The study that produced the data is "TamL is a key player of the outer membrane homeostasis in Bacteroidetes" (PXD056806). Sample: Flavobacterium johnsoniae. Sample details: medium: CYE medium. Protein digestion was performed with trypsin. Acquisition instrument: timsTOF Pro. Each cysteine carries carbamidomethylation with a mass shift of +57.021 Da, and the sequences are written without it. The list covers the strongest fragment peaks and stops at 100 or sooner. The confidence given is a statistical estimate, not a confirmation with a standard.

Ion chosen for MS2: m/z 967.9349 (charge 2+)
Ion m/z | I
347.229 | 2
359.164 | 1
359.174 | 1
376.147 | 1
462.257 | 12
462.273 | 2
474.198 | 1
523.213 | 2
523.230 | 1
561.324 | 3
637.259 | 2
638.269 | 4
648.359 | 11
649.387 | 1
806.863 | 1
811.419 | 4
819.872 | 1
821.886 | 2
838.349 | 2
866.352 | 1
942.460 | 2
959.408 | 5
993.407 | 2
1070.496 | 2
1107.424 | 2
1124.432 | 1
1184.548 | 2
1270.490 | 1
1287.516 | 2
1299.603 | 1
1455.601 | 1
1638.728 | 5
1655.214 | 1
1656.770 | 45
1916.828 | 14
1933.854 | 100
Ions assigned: y3 +SIK 347.229; y4 +N[+0.9840] 462.257; y5 +V 561.324; y6 +S 648.359; y7 +Y 811.419; y8 +M 942.460; y10 +NQ 1184.548; y14 1656.770; b3 +YDP 376.147; b4 +F 523.213; b5 +N 637.259; b8 +NNQ 993.407; b9 +M 1124.432; b10 +Y 1287.516; y14-H2O 1638.728; y14-H2O++ 819.872; b9-NH3 1107.424; b10-NH3 1270.490; b12-H2O 1455.601; parent-NH3++ 959.408; internal-PFN 359.174; internal-DPFN 474.198
Putative peptide: YDPFNNNQMYSVN[+0.9840]SIK
How sure: 99%
Mods: deamidation on N13 | Formula: C85H123N21O29S | Calculated mass: 1933.8516 Da | Precursor mass error: +1.9 ppm | Explained intensity: 45% | Protein: SusC-like TonB-dependent receptor (Fjoh_0403, A5FMY7) | Position in protein: 717-732